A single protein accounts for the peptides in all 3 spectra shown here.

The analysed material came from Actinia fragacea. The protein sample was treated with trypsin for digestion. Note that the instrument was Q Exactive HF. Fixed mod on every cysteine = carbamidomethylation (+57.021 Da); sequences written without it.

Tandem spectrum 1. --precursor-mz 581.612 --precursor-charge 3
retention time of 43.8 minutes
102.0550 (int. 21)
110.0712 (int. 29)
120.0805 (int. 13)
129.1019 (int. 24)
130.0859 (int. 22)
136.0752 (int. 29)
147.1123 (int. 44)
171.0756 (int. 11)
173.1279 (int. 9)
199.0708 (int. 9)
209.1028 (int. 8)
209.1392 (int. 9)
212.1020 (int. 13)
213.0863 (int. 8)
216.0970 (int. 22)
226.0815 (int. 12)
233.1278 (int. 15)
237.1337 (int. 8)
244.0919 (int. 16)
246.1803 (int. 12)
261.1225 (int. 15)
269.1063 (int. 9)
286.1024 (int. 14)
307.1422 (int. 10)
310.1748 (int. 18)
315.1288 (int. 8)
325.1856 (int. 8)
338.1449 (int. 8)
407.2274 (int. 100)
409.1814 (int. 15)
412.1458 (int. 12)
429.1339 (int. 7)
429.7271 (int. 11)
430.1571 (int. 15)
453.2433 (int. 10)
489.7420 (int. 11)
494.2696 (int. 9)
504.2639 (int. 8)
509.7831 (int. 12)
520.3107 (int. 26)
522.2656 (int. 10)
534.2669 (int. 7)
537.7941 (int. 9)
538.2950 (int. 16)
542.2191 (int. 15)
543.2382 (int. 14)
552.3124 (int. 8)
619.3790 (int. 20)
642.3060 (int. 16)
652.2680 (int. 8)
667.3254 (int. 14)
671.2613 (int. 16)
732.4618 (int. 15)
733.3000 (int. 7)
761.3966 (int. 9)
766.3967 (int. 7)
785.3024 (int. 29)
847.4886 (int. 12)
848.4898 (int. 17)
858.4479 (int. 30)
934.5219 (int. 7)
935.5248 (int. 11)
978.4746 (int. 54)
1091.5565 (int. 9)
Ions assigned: 147.1123 is y1 | 246.1803 is y2 | 504.2639 is y4 | 667.3254 is y5 | 766.3967 is y6 | 978.4746 is y8 | 489.7420 is y8^2 | 1091.5565 is y9 | 244.0919 is b2 | 315.1288 is b3 | 652.2680 is b6 | 129.1019 is y1-H2O | 130.0859 is y1-NH3 | 226.0815 is b2-H2O | 216.0970 is a2 | 338.1449 is internal EAH | 409.1814 is internal AEAH | 733.3000 is internal PDVYEE | 102.0550 is imm E | 110.0712 is imm H | 136.0752 is imm Y
Plausible peptides:
#1 NEAEAHIPDVYEEVK [99%]

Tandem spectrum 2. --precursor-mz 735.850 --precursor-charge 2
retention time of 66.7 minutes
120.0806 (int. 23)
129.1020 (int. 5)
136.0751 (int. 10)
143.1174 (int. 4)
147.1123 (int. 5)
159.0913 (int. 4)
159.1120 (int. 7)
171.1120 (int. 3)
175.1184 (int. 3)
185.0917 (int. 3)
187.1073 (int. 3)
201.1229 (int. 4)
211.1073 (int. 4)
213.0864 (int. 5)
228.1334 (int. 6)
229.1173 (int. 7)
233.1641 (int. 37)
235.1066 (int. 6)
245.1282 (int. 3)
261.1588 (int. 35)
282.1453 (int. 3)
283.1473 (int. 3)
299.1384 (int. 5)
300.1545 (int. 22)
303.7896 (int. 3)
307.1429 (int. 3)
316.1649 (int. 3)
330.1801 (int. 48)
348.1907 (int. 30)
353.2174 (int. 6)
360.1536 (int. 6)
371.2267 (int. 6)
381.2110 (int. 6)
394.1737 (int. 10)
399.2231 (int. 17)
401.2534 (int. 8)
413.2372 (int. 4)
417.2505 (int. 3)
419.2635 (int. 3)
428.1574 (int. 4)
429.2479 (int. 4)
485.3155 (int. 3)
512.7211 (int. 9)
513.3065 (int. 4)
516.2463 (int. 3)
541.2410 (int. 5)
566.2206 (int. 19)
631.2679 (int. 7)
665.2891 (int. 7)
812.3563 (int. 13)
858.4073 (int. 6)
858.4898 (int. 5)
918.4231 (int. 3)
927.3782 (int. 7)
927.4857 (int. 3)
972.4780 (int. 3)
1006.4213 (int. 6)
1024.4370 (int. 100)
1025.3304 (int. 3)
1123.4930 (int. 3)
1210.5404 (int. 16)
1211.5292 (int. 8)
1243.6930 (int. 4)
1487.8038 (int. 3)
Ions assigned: 147.1123 is y1 | 307.1429 is y2 | 394.1737 is y3 | 566.2206 is y5 | 665.2891 is y6 | 812.3563 is y7 | 927.3782 is y8 | 1024.4370 is y9 | 512.7211 is y9^2 | 1210.5404 is y11 | 261.1588 is b2 | 348.1907 is b3 | 129.1020 is y1-H2O | 1006.4213 is y9-H2O | 330.1801 is b3-H2O | 429.2479 is b4-H2O | 233.1641 is a2 | 159.1120 is internal SV-CO | 185.0917 is internal PD-CO | 187.1073 is internal SV | 213.0864 is internal PD | 235.1066 is internal FS | 360.1536 is internal PDF | 516.2463 is internal PDFVG | 631.2679 is internal PDFVGD | 120.0806 is imm F
Plausible peptides:
#1 LFSVPDFVGDSCK [99%]

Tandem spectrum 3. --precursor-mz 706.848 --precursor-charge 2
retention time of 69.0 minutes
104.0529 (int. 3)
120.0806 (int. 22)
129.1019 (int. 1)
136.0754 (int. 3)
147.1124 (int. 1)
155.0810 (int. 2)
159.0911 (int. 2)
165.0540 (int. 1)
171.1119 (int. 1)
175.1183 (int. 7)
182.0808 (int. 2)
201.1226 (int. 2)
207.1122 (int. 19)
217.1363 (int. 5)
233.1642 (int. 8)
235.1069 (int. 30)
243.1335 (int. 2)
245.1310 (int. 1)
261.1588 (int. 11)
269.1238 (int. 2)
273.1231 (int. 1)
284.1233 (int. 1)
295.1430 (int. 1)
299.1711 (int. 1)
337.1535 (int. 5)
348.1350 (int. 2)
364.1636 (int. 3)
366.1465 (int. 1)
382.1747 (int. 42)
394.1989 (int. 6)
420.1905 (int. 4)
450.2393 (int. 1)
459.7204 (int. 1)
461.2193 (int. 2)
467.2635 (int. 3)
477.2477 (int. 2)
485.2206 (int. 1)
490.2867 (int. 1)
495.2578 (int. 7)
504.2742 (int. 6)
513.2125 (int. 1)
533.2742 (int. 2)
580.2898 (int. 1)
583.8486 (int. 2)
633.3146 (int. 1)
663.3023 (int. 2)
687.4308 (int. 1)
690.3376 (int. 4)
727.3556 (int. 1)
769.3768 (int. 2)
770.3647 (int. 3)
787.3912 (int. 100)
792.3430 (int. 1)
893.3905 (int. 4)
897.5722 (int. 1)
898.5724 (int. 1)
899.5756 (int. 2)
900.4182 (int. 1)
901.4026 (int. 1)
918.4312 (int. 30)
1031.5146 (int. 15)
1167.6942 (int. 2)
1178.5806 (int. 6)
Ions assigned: 175.1183 is y1 | 504.2742 is y4 | 633.3146 is y5 | 690.3376 is y6 | 787.3912 is y7 | 394.1989 is y7^2 | 918.4312 is y8 | 459.7204 is y8^2 | 1031.5146 is y9 | 1178.5806 is y10 | 235.1069 is b2 | 382.1747 is b3 | 495.2578 is b4 | 769.3768 is y7-H2O | 770.3647 is y7-NH3 | 900.4182 is y8-H2O | 901.4026 is y8-NH3 | 364.1636 is b3-H2O | 477.2477 is b4-H2O | 207.1122 is a2 | 467.2635 is a4 | 155.0810 is internal PG | 201.1226 is internal SL | 217.1363 is internal LM-CO | 233.1642 is internal FL-CO | 243.1335 is internal LE | 245.1310 is internal LM | 261.1588 is internal FL | 284.1233 is internal PGE | 295.1430 is internal FF | 104.0529 is imm M | 120.0806 is imm F
Plausible peptides:
#1 SFFLMPGESLER [99%]

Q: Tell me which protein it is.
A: Major vault protein (LOC116290889, A0A6P8HMK9, Actinia tenebrosa).

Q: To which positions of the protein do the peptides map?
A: NEAEAHIPDVYEEVK (259-273), SFFLMPGESLER (312-323), LFSVPDFVGDSCK (588-600).

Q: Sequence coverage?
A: The coverage comes to 40 of 873 residues, or 5%.